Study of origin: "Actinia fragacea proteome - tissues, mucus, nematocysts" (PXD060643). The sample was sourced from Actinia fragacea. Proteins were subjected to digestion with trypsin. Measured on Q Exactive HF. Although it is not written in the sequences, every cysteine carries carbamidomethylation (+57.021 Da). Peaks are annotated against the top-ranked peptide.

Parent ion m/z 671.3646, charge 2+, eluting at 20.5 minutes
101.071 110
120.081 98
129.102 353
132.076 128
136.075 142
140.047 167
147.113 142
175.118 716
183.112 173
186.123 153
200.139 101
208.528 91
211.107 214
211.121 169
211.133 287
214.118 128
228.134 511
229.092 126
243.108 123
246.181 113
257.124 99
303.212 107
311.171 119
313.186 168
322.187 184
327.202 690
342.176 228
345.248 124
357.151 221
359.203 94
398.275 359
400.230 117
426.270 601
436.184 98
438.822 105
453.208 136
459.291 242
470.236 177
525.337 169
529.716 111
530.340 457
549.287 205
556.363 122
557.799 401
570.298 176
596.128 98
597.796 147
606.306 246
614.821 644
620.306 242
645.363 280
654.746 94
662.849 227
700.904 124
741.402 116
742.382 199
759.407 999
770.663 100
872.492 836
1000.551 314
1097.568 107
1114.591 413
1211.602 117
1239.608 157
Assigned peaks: 101.071 a1 | 136.075 immonium Y | 175.118 y1 | 186.123 int VN-CO | 200.139 a2 | 211.107 b2-NH3 | 214.118 int VN | 228.134 b2 | 243.108 int NQ | 342.176 b3 | 453.208 b4-NH3 | 470.236 b4 | 549.287 y8-NH3²⁺ | 557.799 y8²⁺ | 662.849 precursor-NH3²⁺ | 742.382 y5-NH3 | 759.407 y5 | 872.492 y6 | 1000.551 y7 | 1097.568 y8-NH3 | 1114.591 y8
Best hit: QVNQIRQYHR
Posterior probability: 0.90
Calculated mass: 1340.7062 Da
Precursor error: +6.3 ppm
Bonds covered: 5 of 9
Order not shown by the fragments: Q1-V2, R6-H9